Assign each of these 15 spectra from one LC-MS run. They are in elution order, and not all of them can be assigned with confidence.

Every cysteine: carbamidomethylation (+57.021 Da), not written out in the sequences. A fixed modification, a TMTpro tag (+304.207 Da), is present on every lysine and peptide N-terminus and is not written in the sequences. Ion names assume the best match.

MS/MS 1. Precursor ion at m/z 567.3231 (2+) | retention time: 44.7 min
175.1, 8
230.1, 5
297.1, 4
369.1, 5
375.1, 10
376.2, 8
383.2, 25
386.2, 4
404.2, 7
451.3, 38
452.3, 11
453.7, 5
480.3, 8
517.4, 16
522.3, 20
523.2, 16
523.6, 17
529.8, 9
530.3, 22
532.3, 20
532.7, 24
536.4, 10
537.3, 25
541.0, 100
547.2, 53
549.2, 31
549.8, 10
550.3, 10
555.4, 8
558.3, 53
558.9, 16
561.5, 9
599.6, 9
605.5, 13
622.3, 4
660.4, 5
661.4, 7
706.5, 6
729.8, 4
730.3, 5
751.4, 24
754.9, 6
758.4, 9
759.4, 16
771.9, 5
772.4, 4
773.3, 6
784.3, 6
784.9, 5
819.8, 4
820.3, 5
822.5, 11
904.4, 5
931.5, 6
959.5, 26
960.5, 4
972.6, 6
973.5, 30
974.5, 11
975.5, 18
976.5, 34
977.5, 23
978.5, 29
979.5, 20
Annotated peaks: 175.1 (y(1) +R), 451.3 (y(3) +FE), 522.3 (y(4) +A), 297.1 (y(5)^2+ +A), 730.3 (y(6) +H), 404.2 (b(1) +V), 959.5 (b(6)), 931.5 (a(6)), 558.3 (precursor-18^2+), 452.3 (y(3) M+1), 960.5 (b(6) M+1)
Peptide candidates:
* VHAAFER	45%
* AFVEAHR	15%
* another sequence or form	40%
The evidence is split between these peptides.
Measured neutral mass: 1132.632 Da

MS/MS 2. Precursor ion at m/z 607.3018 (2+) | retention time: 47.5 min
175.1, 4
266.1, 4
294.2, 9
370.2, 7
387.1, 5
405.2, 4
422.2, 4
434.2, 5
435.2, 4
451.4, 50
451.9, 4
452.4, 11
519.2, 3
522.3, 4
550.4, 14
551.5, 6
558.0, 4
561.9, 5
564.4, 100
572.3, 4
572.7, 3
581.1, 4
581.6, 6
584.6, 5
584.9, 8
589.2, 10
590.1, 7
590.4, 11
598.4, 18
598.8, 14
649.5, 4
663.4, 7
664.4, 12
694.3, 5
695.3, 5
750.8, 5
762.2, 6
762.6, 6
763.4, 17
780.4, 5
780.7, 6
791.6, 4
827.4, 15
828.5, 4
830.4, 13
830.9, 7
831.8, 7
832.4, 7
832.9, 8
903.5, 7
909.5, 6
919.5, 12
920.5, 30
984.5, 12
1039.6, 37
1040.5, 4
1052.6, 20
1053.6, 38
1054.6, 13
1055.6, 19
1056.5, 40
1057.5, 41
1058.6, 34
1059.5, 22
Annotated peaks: no assignments
Peptide candidates: unassigned
Measured neutral mass: 1212.589 Da

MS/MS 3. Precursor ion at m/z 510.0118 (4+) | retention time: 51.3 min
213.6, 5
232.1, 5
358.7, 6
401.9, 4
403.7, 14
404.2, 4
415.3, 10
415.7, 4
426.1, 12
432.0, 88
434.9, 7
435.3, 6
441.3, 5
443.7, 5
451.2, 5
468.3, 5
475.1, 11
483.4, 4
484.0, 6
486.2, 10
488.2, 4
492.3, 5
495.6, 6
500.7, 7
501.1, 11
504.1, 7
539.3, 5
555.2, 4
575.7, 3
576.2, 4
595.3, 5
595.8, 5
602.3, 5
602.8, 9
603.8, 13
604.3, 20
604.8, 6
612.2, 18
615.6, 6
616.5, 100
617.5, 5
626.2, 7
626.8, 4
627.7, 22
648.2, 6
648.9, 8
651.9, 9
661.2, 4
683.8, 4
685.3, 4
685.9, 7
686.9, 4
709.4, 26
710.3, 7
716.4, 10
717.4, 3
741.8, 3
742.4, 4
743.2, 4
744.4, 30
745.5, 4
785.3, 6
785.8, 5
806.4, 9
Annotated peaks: no assignments
Peptide candidates: no peptide assigned
Measured neutral mass: 2036.018 Da

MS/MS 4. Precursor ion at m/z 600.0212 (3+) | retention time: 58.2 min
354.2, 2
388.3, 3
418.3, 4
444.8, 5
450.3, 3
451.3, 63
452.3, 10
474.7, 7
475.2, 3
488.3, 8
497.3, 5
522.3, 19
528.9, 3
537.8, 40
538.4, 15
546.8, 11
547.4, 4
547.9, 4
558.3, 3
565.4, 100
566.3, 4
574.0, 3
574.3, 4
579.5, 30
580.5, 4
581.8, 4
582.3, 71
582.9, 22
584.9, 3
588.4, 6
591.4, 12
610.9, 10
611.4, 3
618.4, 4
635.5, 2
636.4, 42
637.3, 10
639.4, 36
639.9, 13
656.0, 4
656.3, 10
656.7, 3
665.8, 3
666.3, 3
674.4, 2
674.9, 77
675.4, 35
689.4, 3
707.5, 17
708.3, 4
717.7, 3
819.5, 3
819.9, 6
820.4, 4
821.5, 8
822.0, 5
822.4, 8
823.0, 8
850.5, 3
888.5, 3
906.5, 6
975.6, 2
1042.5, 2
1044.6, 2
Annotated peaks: no assignments
Peptide candidates: unassigned
Measured neutral mass: 1797.042 Da

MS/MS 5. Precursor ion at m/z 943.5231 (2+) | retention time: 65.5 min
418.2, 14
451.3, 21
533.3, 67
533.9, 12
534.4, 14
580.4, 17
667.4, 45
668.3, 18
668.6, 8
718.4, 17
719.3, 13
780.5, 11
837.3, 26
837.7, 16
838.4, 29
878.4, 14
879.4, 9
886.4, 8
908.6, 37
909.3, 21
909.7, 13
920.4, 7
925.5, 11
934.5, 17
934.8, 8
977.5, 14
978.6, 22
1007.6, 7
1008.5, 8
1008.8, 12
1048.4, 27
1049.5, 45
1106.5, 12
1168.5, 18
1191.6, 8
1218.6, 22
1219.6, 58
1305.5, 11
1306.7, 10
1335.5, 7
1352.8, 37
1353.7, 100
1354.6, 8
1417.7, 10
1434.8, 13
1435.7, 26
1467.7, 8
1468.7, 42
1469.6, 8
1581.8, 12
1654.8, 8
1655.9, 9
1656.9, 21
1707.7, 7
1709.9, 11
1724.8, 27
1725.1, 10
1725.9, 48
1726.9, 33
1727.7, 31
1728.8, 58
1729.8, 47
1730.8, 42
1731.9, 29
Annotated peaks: no assignments
Peptide candidates: unidentified
Measured neutral mass: 1885.032 Da

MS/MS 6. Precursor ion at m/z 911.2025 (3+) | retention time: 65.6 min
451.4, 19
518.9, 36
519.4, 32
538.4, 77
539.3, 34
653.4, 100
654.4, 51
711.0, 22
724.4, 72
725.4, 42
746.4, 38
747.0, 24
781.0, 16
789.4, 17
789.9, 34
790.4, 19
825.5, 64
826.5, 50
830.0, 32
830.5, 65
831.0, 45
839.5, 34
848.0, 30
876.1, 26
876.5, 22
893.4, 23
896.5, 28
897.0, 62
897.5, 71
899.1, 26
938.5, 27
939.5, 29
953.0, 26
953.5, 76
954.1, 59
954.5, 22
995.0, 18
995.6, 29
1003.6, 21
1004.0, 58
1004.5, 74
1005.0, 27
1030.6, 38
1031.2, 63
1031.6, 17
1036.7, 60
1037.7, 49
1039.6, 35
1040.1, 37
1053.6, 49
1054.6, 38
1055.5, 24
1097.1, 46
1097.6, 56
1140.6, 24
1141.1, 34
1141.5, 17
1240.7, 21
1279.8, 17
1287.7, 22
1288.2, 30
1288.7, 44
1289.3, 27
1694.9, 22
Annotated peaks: no assignments
Peptide candidates: none found
Measured neutral mass: 2730.586 Da

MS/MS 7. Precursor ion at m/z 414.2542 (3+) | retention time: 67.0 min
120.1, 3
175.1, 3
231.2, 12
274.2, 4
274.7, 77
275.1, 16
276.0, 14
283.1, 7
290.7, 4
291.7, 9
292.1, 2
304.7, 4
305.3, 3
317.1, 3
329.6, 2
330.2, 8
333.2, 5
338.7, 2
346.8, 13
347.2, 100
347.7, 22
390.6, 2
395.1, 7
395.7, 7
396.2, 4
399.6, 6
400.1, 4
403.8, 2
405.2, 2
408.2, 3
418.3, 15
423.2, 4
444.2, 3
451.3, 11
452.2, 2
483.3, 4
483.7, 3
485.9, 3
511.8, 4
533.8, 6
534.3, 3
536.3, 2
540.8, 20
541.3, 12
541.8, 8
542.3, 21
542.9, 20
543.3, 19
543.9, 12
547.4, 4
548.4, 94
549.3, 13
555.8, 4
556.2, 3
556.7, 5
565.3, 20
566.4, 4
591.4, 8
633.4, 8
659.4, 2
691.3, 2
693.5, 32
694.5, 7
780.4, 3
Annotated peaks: 175.1 (y(1) +R), 423.2 (y(3) +FT), 536.3 (y(4) +L), 633.4 (y(5) +P), 780.4 (y(6) +F), 231.2 (b(1)^2+ +R), 483.3 (b(5)^2+), 533.8 (b(6)^2+ +T), 591.4 (b(2)-17), 120.1 (imm. F)
Peptide candidates:
* RFPLFTR	90%
Precursor error: -0.4 ppm
Bond coverage: 6 of 6
Measured neutral mass: 1239.741 Da

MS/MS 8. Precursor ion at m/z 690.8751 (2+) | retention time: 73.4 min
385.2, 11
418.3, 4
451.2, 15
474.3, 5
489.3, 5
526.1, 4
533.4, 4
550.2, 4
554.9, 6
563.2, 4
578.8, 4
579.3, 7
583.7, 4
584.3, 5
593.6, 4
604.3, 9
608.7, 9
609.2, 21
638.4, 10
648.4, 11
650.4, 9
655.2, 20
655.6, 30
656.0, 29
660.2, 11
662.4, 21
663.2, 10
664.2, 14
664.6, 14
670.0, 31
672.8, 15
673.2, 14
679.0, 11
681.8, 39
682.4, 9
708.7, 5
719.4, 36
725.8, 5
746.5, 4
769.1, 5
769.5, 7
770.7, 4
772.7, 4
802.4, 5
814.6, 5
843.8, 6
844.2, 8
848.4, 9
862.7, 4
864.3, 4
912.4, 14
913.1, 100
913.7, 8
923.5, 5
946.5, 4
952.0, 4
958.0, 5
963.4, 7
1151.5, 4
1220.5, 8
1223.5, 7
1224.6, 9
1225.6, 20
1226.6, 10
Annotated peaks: 662.4 (y(5)), 848.4 (y(7) +AD), 963.4 (y(8) +D), 418.3 (b(1) +I), 533.4 (b(2) +D), 604.3 (b(3) +A), 719.4 (b(4) +D), 946.5 (y(8)-17), 802.4 (b(5)-18), 681.8 (precursor-18^2+), 663.2 (y(5) M+1)
Peptide candidates:
* IDADTWSLR	40%
* another sequence or form	60%
Measured neutral mass: 1379.736 Da

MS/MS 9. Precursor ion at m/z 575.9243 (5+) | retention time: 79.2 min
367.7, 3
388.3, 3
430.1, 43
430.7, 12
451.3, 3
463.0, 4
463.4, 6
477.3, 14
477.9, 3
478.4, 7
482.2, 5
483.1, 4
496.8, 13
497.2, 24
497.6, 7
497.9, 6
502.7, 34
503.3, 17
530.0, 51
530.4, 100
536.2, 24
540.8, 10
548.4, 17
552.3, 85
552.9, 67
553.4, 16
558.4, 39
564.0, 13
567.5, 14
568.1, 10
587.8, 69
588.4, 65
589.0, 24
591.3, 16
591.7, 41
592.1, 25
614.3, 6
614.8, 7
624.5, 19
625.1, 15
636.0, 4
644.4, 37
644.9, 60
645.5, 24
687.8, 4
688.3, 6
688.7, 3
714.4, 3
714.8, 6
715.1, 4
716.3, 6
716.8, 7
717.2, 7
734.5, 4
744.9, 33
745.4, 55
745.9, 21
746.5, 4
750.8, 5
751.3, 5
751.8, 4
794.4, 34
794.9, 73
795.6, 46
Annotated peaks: no assignments
Peptide candidates: unknown
Measured neutral mass: 2874.585 Da

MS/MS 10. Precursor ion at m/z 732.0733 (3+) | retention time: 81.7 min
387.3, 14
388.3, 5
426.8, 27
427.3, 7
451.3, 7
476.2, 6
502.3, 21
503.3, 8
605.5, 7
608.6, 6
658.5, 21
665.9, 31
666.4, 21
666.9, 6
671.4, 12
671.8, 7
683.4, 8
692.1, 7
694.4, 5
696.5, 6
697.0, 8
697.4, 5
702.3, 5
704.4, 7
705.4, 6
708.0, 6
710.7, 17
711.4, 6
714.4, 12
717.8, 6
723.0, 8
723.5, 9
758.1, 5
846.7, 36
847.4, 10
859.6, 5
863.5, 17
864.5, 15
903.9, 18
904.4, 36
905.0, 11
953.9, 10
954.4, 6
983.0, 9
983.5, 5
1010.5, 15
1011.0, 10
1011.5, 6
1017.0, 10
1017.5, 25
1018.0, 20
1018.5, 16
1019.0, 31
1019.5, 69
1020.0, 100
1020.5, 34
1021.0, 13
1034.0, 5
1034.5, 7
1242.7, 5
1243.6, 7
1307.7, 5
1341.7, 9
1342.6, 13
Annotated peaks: no assignments
Peptide candidates: no confident match
Measured neutral mass: 2193.198 Da

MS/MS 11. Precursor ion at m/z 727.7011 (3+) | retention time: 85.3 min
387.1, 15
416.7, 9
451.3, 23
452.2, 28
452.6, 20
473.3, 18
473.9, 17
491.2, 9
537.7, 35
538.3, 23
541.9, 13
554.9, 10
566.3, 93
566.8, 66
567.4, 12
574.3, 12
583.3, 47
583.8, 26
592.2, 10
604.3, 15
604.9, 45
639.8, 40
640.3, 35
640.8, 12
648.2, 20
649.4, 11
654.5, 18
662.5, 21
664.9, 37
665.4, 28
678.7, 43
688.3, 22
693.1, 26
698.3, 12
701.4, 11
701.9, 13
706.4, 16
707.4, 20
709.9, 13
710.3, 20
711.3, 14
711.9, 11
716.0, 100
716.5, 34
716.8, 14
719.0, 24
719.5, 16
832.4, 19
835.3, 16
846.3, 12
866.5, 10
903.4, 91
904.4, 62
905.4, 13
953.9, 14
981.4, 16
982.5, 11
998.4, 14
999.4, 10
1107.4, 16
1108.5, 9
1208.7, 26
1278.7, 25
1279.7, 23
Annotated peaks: 387.1 (y(3) +PDR), 648.2 (y(6) +GGM[Oxidation]), 719.5 (y(7) +A), 903.4 (y(9) +PS), 452.2 (y(9)^2+), 1107.4 (y(11) +GF), 846.3 (y(16)^2+), 491.2 (b(2) +DA), 604.3 (b(3) +I), 832.4 (b(5) +EV), 1278.7 (b(9)), 639.8 (b(9)^2+), 688.3 (b(10)^2+ +P), 574.3 (y(5)-17), 473.3 (b(2)-18 or b(6)^2+), 904.4 (y(9) M+1), 1108.5 (y(11) M+1), 1279.7 (b(9) M+1)
Peptide candidates:
* DAIEVLEGFPSAGGM[Oxidation]PDR	80%
* another sequence or form	20%
Measured neutral mass: 2180.081 Da

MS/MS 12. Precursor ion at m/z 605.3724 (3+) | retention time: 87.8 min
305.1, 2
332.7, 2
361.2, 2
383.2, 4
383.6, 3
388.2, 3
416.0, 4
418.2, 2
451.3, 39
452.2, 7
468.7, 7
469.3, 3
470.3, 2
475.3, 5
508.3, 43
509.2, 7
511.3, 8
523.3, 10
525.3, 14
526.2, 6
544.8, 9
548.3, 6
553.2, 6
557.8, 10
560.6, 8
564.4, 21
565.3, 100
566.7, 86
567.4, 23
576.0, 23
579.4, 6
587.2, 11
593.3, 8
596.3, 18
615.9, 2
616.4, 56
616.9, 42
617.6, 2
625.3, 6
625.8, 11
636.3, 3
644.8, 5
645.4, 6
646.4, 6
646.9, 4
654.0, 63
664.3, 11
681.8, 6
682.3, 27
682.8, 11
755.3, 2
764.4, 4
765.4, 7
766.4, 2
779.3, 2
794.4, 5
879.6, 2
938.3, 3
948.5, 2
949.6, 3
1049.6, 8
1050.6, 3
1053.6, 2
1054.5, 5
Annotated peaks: no assignments
Peptide candidates: unassigned
Measured neutral mass: 1813.095 Da

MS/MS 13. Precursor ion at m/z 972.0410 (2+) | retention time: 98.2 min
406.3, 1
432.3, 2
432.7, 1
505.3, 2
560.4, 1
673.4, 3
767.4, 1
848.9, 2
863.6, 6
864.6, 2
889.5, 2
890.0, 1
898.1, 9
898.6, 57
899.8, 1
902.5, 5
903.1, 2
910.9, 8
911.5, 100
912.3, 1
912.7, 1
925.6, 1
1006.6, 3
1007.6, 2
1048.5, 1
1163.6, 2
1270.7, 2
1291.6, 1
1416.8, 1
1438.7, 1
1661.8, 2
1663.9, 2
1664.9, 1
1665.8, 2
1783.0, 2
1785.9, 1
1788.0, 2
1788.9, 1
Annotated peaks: no assignments
Peptide candidates: not identified
Measured neutral mass: 1942.067 Da

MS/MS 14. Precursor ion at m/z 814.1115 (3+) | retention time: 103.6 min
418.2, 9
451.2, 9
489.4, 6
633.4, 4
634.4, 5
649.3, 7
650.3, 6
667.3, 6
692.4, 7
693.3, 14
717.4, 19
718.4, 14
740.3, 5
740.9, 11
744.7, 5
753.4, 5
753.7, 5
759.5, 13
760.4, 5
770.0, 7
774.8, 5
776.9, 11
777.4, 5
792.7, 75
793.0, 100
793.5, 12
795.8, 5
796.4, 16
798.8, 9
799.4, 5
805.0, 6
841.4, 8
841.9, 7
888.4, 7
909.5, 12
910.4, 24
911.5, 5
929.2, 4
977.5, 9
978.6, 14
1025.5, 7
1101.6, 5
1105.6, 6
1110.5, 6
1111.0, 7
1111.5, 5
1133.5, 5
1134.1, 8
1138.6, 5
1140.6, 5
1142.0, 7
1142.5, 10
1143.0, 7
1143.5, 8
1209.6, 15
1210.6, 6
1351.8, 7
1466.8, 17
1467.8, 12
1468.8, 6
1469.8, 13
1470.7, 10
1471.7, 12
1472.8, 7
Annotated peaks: no assignments
Peptide candidates: unassigned
Measured neutral mass: 2439.313 Da

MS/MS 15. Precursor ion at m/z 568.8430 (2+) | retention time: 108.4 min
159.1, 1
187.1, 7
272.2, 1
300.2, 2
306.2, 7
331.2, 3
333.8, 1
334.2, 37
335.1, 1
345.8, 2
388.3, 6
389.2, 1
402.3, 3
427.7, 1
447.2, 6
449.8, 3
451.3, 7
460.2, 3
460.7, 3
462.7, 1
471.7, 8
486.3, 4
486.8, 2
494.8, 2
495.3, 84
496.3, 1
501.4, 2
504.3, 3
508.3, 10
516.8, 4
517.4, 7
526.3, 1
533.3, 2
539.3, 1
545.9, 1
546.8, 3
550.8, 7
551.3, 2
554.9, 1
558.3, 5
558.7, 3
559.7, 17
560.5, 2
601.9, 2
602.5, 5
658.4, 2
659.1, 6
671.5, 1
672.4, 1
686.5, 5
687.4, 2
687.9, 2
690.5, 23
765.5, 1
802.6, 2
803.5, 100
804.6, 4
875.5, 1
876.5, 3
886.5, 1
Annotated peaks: no assignments
Peptide candidates: no confident match
Measured neutral mass: 1135.671 Da

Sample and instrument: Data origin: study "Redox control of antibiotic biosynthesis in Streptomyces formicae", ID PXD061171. The sample comes from Streptomyces formicae. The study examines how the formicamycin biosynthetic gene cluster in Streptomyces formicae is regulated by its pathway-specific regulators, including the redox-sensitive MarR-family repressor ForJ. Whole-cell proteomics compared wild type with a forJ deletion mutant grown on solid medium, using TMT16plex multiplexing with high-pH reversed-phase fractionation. Sample details: material: whole-cell biomass; medium: SFM agar; time: 5 days growth. Protease used: trypsin. The fragmentation method was CID, and the measurements were made on Orbitrap Eclipse. The fragment scans are low resolution (about ±0.5 m/z).